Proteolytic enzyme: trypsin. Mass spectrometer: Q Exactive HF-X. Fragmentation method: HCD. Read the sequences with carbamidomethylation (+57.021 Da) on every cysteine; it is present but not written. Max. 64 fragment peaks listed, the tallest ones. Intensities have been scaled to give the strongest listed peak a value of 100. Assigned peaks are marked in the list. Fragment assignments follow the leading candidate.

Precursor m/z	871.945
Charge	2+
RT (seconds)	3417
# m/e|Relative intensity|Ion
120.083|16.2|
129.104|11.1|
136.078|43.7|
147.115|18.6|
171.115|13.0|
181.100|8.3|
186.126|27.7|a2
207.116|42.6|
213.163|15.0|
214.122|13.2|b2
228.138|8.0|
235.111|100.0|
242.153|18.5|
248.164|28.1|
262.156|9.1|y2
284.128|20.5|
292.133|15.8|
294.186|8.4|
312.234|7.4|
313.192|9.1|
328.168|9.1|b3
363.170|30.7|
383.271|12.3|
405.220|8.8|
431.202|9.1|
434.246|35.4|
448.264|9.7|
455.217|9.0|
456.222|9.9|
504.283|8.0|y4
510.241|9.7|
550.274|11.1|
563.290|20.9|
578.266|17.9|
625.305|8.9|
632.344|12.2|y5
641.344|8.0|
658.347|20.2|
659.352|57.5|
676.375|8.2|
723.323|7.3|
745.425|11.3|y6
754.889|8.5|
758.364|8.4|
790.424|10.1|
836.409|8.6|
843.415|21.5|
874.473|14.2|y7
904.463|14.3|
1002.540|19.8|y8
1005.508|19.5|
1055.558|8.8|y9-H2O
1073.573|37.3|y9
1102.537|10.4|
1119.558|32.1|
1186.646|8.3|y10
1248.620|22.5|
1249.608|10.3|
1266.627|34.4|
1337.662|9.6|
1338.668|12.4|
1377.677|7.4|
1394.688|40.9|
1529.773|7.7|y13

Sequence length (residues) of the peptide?
A total of 15 residues.

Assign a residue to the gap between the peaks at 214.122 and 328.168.
Taking the difference yields 114.046, in agreement with asparagine (N), residue mass 114.043.

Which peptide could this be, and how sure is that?
NVNDNLAQEIQELSR (0.90)
Probable second peptide in the scan: YAIGAFNTNNLEWTK, 2+, precursor 871.44. Ions: y1 147.115, b2 235.111, y2 248.164, b4 405.220, y3 434.246, y4 563.290, y5 676.375, y6 790.424, y7 904.463, y8 1005.508, y9 1119.558, y10 1266.627, y11 1337.662, y12 1394.688